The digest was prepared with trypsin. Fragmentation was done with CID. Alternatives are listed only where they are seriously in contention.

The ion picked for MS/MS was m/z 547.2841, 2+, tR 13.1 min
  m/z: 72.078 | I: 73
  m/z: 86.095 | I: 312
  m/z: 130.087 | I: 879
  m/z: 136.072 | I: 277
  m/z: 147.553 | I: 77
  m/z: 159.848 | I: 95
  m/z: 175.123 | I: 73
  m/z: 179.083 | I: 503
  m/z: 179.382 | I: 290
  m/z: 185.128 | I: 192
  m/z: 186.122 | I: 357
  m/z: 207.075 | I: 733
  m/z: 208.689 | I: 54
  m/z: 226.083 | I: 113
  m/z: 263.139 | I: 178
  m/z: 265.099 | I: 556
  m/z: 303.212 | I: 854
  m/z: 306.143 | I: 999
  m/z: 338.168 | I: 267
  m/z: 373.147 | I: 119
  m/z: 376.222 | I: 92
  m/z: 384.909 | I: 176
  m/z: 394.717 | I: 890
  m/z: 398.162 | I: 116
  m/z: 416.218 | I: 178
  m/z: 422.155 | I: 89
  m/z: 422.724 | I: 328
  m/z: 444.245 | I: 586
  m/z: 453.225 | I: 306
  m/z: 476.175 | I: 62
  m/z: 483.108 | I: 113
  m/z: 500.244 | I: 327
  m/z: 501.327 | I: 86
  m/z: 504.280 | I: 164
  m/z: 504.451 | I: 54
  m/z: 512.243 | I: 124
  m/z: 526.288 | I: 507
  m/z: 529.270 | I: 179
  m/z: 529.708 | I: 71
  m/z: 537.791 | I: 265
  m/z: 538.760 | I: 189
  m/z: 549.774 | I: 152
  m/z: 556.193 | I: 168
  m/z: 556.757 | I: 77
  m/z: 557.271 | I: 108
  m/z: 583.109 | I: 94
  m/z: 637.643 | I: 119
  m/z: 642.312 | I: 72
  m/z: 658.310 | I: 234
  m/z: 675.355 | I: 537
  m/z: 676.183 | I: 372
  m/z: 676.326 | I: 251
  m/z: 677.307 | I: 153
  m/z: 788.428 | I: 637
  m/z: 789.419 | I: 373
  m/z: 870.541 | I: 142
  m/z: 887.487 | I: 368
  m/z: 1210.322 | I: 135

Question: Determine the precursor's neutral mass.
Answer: Using (m/z − 1.00728) × 2, the mass is 1092.554 Da.

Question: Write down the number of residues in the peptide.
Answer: Number of residues: 8.

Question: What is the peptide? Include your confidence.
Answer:
#1 (+43.01)-YVIQEDRK | 0.90

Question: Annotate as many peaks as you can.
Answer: V immonium = 72.078, L/I immonium = 86.095, y1-NH3 = 130.087, a1 = 179.083, b1 = 207.075, y2 = 303.212, b2 = 306.143, y5++ = 338.168, y6++ = 394.717, y7++ = 444.245, b4-H2O = 529.270, prec-NH3++ = 538.760, b5-H2O = 658.310, y5 = 675.355, b5 = 676.326, y6 = 788.428, y7 = 887.487